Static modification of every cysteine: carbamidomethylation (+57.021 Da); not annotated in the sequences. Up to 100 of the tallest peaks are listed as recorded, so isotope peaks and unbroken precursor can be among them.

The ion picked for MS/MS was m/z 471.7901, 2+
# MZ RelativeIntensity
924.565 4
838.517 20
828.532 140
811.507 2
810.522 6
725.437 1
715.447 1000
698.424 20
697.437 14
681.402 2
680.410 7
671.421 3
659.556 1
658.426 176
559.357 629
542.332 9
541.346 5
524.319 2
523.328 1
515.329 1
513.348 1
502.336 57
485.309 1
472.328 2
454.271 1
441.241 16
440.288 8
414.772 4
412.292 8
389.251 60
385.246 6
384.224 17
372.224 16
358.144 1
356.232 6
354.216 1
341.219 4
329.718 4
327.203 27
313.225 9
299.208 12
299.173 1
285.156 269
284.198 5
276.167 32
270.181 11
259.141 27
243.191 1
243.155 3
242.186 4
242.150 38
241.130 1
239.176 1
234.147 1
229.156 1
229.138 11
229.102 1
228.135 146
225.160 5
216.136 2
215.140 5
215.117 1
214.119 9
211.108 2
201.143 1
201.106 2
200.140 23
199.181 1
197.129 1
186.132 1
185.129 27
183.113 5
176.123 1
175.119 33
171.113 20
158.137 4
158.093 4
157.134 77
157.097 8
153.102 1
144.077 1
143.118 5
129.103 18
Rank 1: [+43.0058]-AIGVGLITR (likely, 75%) or [+43.0058]-ALGVGLITR (long shot, 15%)
I/L variants: identical fragment masses.
Measured neutral mass: 941.566 Da
Explained peaks, taking the likeliest candidate: 129.103 (GV-CO internal) | 143.118 (IG-CO internal) | 157.097 (GV internal) | 158.093 (y1-NH3) | 171.113 (IG internal) | 175.119 (y1) | 176.123 (y1 iso1) | 197.129 (IT-H2O internal) | 200.140 (a2) | 201.143 (a2 iso1) | 214.119 (GVG internal) | 215.140 (IT internal) | 228.135 (b2) | 229.138 (b2 iso1) | 259.141 (y2-NH3) | 270.181 (IGV internal) | 276.167 (y2) | 284.198 (GLI internal) | 285.156 (b3) | 327.203 (IGVG internal) | 329.718 (y6++) | 356.232 (a4) | 372.224 (y3-NH3) | 384.224 (b4) | 385.246 (GLIT internal) | 389.251 (y3) | 414.772 (y8++) | 485.309 (y4-NH3) | 502.336 (y4) | 541.346 (y5-H2O) | 542.332 (y5-NH3) | 559.357 (y5) | 658.426 (y6) | 697.437 (y7-H2O) | 698.424 (y7-NH3) | 715.447 (y7) | 810.522 (y8-H2O) | 811.507 (y8-NH3) | 828.532 (y8)

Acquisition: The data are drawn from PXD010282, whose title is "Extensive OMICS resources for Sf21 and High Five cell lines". The study covers Spodoptera frugiperda and Trichoplusia ni. Sample details: strain: High Five; material: cells; extract: tryptic peptides, high pH reversed-phase prefractionated; method: MaxQuant Andromeda peak list, HCD FTMS. The sample was digested using trypsin. Peaks come from MaxQuant's processed lists, in which most multiply charged fragments are given as 1+.